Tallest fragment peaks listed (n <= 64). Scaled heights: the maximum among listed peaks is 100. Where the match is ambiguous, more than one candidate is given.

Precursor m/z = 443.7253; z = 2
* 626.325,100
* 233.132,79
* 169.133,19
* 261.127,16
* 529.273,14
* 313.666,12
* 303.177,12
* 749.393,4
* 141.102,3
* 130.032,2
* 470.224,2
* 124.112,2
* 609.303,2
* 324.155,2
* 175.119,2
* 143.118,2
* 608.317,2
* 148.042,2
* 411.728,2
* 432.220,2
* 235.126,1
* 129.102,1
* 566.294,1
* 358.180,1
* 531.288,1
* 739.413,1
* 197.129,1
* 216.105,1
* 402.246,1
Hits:
- M[Oxidation]LPPEQR (secure, 99%)
Elemental formula: C37H63N11O12S | Share of listed intensity explained: 85% | Cleavages seen: 6 of 6
Peak labels: 626.325 [y5+]; 233.132 [a2+]; 261.127 [b2+]; 529.273 [y4+]; 313.666 [y5++]; 303.177 [y2+]; 609.303 [y5-NH3+]; 324.155 [internal PPE]; 175.119 [y1+]; 608.317 [y5-H2O+]; 411.728 [parent-CH4SO++]; 432.220 [y3+]; 358.180 [b3+]; 739.413 [y6+]; 197.129 [b2-CH4SO+]

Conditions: The sample under study is from Homo sapiens. Fragmentation type: HCD.